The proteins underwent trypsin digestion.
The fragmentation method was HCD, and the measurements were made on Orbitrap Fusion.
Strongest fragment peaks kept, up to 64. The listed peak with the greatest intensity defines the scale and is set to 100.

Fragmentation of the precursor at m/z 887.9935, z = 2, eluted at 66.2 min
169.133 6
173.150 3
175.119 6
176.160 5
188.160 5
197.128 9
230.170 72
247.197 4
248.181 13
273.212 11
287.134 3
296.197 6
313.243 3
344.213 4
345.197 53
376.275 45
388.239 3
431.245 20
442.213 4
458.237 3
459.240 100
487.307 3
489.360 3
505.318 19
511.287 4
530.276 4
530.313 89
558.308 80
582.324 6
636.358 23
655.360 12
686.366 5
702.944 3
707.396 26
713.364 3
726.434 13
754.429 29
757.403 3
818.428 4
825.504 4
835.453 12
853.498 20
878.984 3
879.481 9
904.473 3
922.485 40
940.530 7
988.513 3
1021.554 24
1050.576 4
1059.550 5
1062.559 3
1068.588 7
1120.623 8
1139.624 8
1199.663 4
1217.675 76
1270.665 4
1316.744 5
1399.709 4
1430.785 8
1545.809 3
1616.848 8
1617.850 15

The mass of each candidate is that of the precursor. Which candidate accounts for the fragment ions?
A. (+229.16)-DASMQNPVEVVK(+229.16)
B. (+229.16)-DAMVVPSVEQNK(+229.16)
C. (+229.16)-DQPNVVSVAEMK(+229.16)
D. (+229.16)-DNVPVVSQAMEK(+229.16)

D, namely (+229.16)-DNVPVVSQAMEK(+229.16). Matched b and y ions by option: 4 for A, 4 for B, 8 for C and 22 for D.

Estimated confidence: 99%
Fragment assignments: 169.133: int(VP-CO) | 197.128: int(VP) | 230.170: tag ion | 287.134: int(SQA) | 296.197: int(VPV) | 345.197: b(1) | 376.275: y(1) | 431.245: a(2) | 442.213: b(2)-NH3 | 459.240: b(2) | 487.307: y(2)-H2O | 505.318: y(2) | 511.287: int(PVVSQ) | 530.313: a(3) | 558.308: b(3) | 582.324: int(PVVSQA) | 636.358: y(3) | 655.360: b(4) | 707.396: y(4) | 726.434: a(5) | 754.429: b(5) | 818.428: y(5)-NH3 | 825.504: a(6) | 835.453: y(5) | 853.498: b(6) | 878.984: parent-H2O²⁺ | 879.481: parent-NH3²⁺ | 904.473: y(6)-H2O | 922.485: y(6) | 940.530: b(7) | 1021.554: y(7) | 1050.576: b(8)-H2O | 1068.588: b(8) | 1120.623: y(8) | 1139.624: b(9) | 1199.663: y(9)-H2O | 1217.675: y(9) | 1270.665: b(10) | 1316.744: y(10) | 1399.709: b(11) | 1430.785: y(11)